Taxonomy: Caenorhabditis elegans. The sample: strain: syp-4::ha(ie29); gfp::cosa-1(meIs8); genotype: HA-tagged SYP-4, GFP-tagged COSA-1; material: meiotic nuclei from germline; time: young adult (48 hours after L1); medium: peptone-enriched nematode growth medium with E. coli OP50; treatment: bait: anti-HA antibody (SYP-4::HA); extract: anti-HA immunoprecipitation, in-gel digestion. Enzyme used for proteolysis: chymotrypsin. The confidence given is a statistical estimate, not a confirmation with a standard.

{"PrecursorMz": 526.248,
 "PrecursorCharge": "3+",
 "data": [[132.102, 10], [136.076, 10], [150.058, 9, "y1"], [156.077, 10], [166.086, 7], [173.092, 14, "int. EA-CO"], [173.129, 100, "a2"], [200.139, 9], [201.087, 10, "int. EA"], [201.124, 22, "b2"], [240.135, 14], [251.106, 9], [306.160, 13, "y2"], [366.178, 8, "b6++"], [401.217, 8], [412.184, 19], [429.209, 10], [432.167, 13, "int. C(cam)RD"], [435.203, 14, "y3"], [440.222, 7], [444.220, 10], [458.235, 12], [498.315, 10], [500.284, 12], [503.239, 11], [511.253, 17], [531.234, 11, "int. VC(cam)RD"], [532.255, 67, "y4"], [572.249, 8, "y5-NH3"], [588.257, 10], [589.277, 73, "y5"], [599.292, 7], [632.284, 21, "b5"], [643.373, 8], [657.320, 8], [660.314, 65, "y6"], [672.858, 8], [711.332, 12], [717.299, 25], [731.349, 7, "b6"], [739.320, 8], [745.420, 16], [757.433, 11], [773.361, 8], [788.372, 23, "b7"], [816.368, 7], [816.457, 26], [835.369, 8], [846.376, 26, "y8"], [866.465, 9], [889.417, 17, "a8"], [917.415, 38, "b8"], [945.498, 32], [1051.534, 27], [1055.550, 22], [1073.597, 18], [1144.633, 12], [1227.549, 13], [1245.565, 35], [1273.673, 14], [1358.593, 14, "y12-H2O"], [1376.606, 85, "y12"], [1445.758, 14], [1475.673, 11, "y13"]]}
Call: TVC(cam)RDVGEAGPERM, 90%
Mods: carbamidomethylation on C3
Explained intensity: 55%
Backbone bonds with an ion: 11 of 13
Organism: Caenorhabditis elegans